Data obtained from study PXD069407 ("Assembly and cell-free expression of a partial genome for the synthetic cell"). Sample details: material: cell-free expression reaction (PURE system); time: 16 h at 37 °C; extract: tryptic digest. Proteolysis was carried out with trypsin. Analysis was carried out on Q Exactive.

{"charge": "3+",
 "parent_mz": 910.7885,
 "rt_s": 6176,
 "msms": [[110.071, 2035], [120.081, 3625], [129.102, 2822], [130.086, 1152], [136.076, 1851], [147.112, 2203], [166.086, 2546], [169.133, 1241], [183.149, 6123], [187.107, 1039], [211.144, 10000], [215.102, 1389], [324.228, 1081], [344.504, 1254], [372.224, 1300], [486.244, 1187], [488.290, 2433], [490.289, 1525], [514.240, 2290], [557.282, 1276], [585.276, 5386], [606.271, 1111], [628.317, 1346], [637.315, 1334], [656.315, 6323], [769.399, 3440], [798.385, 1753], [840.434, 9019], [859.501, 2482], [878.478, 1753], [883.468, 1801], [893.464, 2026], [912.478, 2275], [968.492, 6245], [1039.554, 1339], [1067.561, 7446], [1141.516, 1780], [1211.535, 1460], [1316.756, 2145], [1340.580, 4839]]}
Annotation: [(110.07, "imm. H"), (120.08, "imm. F"), (129.10, "y1-H2O"), (130.09, "y1-NH3"), (147.11, "y1"), (166.09, "y3-NH3++"), (183.15, "int(PI-CO)"), (187.11, "int(VS)"), (211.14, "int(PI)"), (324.23, "int(PII)"), (486.24, "a5"), (514.24, "b5"), (557.28, "a6"), (585.28, "b6"), (628.32, "a7"), (637.32, "y6"), (656.32, "b7"), (769.40, "b8"), (840.43, "b9"), (893.46, "b10-H2O"), (968.49, "b11"), (1067.56, "b12"), (1340.58, "y10")]
Rank 1: TGAFHAAIAAGVPIIPVC[Glutathione]VSTTSNK (35%) or none of these (65%)
Precursor neutral mass: 2729.344 Da